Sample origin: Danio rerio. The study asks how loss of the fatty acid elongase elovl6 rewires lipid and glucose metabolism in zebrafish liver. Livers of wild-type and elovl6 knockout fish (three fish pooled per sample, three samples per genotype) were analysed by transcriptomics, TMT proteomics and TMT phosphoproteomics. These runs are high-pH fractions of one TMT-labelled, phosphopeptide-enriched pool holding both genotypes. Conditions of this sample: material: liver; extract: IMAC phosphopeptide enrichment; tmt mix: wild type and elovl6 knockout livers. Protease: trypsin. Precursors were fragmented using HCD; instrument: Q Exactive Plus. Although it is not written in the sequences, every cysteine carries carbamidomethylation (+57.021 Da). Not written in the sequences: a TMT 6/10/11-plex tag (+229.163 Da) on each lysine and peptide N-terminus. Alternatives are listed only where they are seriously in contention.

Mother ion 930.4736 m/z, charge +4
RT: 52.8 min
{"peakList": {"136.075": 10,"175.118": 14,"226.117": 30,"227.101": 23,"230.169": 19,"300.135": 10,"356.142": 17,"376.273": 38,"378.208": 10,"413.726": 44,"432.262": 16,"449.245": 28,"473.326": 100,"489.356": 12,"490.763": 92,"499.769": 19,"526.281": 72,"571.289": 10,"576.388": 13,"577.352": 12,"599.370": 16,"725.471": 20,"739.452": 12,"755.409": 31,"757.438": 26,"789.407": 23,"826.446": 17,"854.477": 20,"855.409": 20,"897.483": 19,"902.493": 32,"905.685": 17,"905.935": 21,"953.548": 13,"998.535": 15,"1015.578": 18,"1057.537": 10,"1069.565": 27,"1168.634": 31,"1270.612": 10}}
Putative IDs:
- TTPPEAATAVQNSQSPMAALILAADNAGTGS[+79.9663]PK - highly likely, 90%
Calculated mass: 3717.8691 Da; Precursor mass error: -1.0 ppm; Bond coverage: 10 of 32; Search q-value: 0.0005; Species: Danio rerio; Observed mass: 3717.865 Da
Identified fragments:
230.169,whole tag
300.135,PMA internal
376.273,y1
432.262,b2
473.326,y2
599.370,y4-H3PO4
755.409,b5
757.438,y6-H3PO4
826.446,b6
855.409,y6
897.483,b7
998.535,b8
1057.537,y9-H3PO4
1069.565,b9
1168.634,b10